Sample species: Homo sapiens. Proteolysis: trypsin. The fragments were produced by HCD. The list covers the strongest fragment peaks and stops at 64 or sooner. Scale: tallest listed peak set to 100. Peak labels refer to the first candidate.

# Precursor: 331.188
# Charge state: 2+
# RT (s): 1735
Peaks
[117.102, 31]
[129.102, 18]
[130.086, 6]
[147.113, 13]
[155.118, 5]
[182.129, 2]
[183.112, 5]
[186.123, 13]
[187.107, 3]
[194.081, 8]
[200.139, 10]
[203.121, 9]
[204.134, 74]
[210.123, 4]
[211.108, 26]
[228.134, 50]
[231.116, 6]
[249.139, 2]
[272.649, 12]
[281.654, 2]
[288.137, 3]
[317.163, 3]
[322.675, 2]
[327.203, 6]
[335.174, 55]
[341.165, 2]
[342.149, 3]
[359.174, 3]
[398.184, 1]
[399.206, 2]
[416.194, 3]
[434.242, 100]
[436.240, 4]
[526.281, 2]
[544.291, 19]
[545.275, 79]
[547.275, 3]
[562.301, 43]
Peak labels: y1-H2O (129.102); y1-NH3 (130.086); y1 (147.113); y2-H2O (186.123); y2-NH3 (187.107); a2 (200.139); internal VM-CO (203.121); y2 (204.134); b2-H2O (210.123); b2-NH3 (211.108); b2 (228.134); internal VM (231.116); y5^2 (281.654); internal VMG (288.137); y3-H2O (317.163); parent-NH3^2 (322.675); b3 (327.203); y3 (335.174); internal QVM (359.174); internal QVMG (416.194); y4 (434.242); y5-NH3 (545.275); y5 (562.301)
Candidate: VQVMGK 99%
Mods: none
Chemical formula: C28H52N8O8S
Calculated monoisotopic mass: 660.3629 Da
Share of listed intensity explained: 84%
Cleavages seen: 5 of 5